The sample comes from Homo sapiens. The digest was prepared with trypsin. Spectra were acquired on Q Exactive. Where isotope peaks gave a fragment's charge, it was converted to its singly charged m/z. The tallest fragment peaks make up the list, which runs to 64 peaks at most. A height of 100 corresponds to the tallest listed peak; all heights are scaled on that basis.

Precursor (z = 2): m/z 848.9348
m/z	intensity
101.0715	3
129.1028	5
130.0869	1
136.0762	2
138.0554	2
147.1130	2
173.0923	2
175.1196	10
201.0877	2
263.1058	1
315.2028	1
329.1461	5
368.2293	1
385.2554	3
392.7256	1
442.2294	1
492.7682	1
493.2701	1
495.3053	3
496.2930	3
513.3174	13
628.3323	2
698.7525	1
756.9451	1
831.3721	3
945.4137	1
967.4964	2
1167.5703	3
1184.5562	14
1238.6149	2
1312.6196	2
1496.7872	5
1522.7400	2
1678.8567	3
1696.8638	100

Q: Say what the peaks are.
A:
* 175.1196 = y1
* 385.2554 = y3
* 513.3174 = y4
* 628.3323 = y5
* 492.7682 = y8++
* 1496.7872 = y13
* 201.0877 = b2
* 329.1461 = b3
* 442.2294 = b4
* 1184.5562 = b11
* 1312.6196 = b12
* 1522.7400 = b14
* 368.2293 = y3-NH3
* 495.3053 = y4-H2O
* 496.2930 = y4-NH3
* 967.4964 = y8-NH3
* 1167.5703 = y10-NH3
* 1238.6149 = y11-NH3
* 173.0923 = a2
* 1696.8638 = parent
* 101.0715 = Imm-Q
* 493.2701 = y8++ M+1

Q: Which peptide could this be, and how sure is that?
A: AEQLAAEAERDQPLR
How sure: high, 99%

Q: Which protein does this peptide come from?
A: Pre-mRNA-splicing factor SYF1 (XAB2, Q9HCS7), residues 776 to 790.